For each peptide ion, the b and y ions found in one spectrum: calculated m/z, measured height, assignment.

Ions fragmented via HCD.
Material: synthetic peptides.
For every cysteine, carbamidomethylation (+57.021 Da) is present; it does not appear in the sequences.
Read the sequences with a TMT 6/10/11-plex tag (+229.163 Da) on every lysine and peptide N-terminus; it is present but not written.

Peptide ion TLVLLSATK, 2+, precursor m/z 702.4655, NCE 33
331.218 | 52 b1
376.276 | 37 y1
444.302 | 70 b2
477.323 | 35 y2
543.370 | 100 b3
548.361 | 34 y3
635.393 | 88 y4
656.454 | 86 b4
748.477 | 64 y5
769.539 | 50 b5
856.570 | 18 b6
861.561 | 60 y6
927.608 | 8 b7
960.629 | 25 y7
1028.655 | 6 b8
1073.713 | 16 y8

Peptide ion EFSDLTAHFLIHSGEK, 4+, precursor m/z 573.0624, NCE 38
359.213 | 14 b1
376.276 | 79 y1
393.719 | 31 y5^2+
432.914 | 8 y9^3+
450.261 | 4 y6^2+
456.593 | 4 y10^3+
505.318 | 16 y2
506.281 | 6 b2
562.340 | 54 y3
565.788 | 45 b8^2+
580.337 | 19 y8^2+
593.313 | 9 b3
639.322 | 52 b9^2+
648.867 | 12 y9^2+
649.372 | 92 y4
684.385 | 7 y10^2+
695.864 | 40 b10^2+
708.340 | 100 b4
752.406 | 10 b11^2+
786.431 | 30 y5
821.424 | 21 b5
899.515 | 10 y6
922.472 | 16 b6
993.509 | 20 b7
1012.599 | 5 y7

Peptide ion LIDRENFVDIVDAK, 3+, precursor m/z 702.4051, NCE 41
343.254 | 20 b1
364.237 | 8 b4^2+
376.276 | 27 y1
428.758 | 4 b5^2+
447.313 | 85 y2
456.338 | 14 b2
485.780 | 12 b6^2+
559.314 | 11 b7^2+
562.340 | 40 y3
571.365 | 25 b3
608.848 | 8 b8^2+
661.408 | 22 y4
666.361 | 100 b9^2+
722.904 | 8 b10^2+
727.466 | 1 b4
767.925 | 5 y11^2+
772.438 | 3 b11^2+
774.492 | 17 y5
829.951 | 13 b12^2+
856.509 | 1 b5
881.980 | 2 y13^2+
889.519 | 10 y6
970.552 | 2 b6
988.588 | 3 y7
1117.620 | 2 b7
1135.656 | 1 y8
1216.689 | 1 b8
1331.716 | 13 b9
1378.742 | 1 y10
1444.800 | 1 b10
1658.895 | 3 b12

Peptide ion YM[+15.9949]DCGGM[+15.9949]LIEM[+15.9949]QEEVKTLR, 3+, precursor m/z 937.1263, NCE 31
175.119 | 81 y1
288.203 | 21 y2
373.758 | 11 y4^2+
389.251 | 21 y3
393.234 | 47 b1
423.292 | 62 y5^2+
487.813 | 58 y6^2+
540.269 | 15 b2
552.335 | 6 y7^2+
616.364 | 25 y8^2+
655.296 | 100 b3
689.882 | 66 y9^2+
746.509 | 15 y4
754.403 | 26 y10^2+
810.945 | 15 y11^2+
815.327 | 11 b4
845.577 | 11 y5
867.487 | 40 y12^2+
929.369 | 36 b6
974.620 | 23 y6
1076.405 | 53 b7
1078.042 | 55 y16^2+
1103.662 | 30 y7
1135.555 | 11 y17^2+
1189.489 | 34 b8
1209.073 | 9 y18^2+
1302.573 | 28 b9
1318.130 | 17 b18^2+
1378.756 | 11 y9
1431.616 | 13 b10
1507.799 | 21 y10

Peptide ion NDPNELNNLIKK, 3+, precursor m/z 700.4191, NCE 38
344.213 | 13 b1
367.270 | 5 y2^2+
376.276 | 24 y1
423.812 | 5 y3^2+
459.240 | 100 b2
480.355 | 7 y4^2+
537.376 | 8 y5^2+
556.293 | 3 b3
594.397 | 7 y6^2+
650.939 | 7 y7^2+
670.336 | 8 b4
715.461 | 4 y8^2+
733.534 | 17 y2
772.482 | 2 y9^2+
799.378 | 16 b5
821.009 | 40 y10^2+
846.618 | 12 y3
862.491 | 5 b11^2+
878.522 | 3 y11^2+
912.462 | 7 b6
959.702 | 4 y4
1026.505 | 4 b7
1073.745 | 3 y5
1140.548 | 5 b8
1187.788 | 4 y6
1253.632 | 2 b9
1366.716 | 1 b10

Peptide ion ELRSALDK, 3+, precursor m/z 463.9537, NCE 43
314.703 | 21 b3^2+
358.219 | 11 b4^2+
359.213 | 40 b1
376.276 | 100 y1
393.737 | 8 b5^2+
450.279 | 9 b6^2+
459.782 | 6 y6^2+
472.297 | 30 b2
491.303 | 60 y2
507.793 | 42 b7^2+
516.324 | 20 y7^2+
604.387 | 22 y3
675.424 | 8 y4
762.456 | 15 y5
1014.578 | 3 b7

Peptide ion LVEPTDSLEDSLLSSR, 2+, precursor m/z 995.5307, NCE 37
175.119 | 18 y1
262.151 | 6 y2
343.254 | 100 b1
349.183 | 9 y3
442.323 | 65 b2
462.267 | 7 y4
571.365 | 86 b3
575.351 | 5 y5
662.383 | 87 y6
668.418 | 3 b4
710.352 | 1 y13^2+
769.466 | 4 b5
777.410 | 15 y7
884.493 | 25 b6
906.453 | 4 y8
971.525 | 10 b7
1019.537 | 4 y9
1084.609 | 5 b8
1106.569 | 41 y10
1213.651 | 4 b9
1221.596 | 4 y11
1322.643 | 3 y12
1328.678 | 10 b10
1415.710 | 4 b11
1419.696 | 41 y13
1528.794 | 2 b12
1548.739 | 11 y14
1647.807 | 14 y15
1815.943 | 2 b15

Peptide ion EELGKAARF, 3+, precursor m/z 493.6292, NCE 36
166.086 | 16 y1
322.187 | 5 y2
359.213 | 28 b1
393.224 | 7 y3
439.774 | 10 y6^2+
464.262 | 8 y4
488.255 | 72 b2
496.316 | 31 y7^2+
508.313 | 100 b5^2+
543.832 | 88 b6^2+
560.837 | 28 y8^2+
579.350 | 89 b7^2+
601.339 | 16 b3
658.361 | 9 b4
878.541 | 5 y6

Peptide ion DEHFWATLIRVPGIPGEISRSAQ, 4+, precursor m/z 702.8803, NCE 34
147.076 | 7 y1
305.146 | 2 y3
306.153 | 46 b3^2+
345.197 | 15 b1
379.687 | 24 b4^2+
461.247 | 2 y4
472.743 | 48 y9^2+
474.240 | 26 b2
500.272 | 3 b10^3+
508.245 | 25 b6^2+
548.279 | 16 y5
558.769 | 4 b7^2+
584.653 | 6 b13^3+
611.299 | 63 b3
661.363 | 15 y6
733.907 | 3 y14^2+
749.904 | 5 b10^2+
758.367 | 24 b4
790.449 | 14 y15^2+
799.438 | 6 b11^2+
846.991 | 12 y16^2+
847.427 | 35 y8
876.475 | 54 b13^2+
897.515 | 47 y17^2+
933.017 | 100 b14^2+
944.480 | 34 y9
1010.054 | 3 b16^2+
1026.073 | 39 y19^2+
1074.576 | 3 b17^2+
1099.608 | 3 y20^2+
1211.638 | 7 y12
1310.706 | 2 y13

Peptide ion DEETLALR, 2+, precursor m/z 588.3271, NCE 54
175.119 | 100 y1
288.203 | 8 y2
345.197 | 66 b1
359.240 | 6 y3
472.324 | 2 y4
474.240 | 53 b2
573.372 | 3 y5
603.282 | 55 b3
704.330 | 18 b4
817.414 | 2 b5
831.457 | 1 y7

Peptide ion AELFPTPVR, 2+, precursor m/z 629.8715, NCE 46
175.119 | 53 y1
274.187 | 2 y2
301.207 | 26 b1
371.240 | 15 y3
430.250 | 100 b2
472.288 | 2 y4
543.334 | 77 b3
569.341 | 10 y5
690.402 | 43 b4
716.409 | 4 y6
787.455 | 3 b5
829.493 | 6 y7
888.503 | 3 b6
958.536 | 2 y8

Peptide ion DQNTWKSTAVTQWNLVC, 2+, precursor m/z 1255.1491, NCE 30
179.048 | 4 y1
278.117 | 5 y2
345.197 | 11 b1
473.256 | 2 b2
505.244 | 2 y4
587.299 | 3 b3
688.346 | 5 b4
691.323 | 3 y5
710.385 | 4 b8^2+
745.904 | 12 b9^2+
795.438 | 22 b10^2+
819.382 | 1 y6
845.962 | 15 b11^2+
874.426 | 4 b5
909.991 | 43 b12^2+
920.429 | 1 y7
1003.031 | 29 b13^2+
1060.052 | 100 b14^2+
1116.594 | 92 b15^2+
1166.129 | 68 b16^2+
1231.684 | 9 b6
1318.716 | 3 b7
1419.763 | 3 b8
1490.800 | 5 b9
1589.869 | 8 b10
1818.975 | 2 b12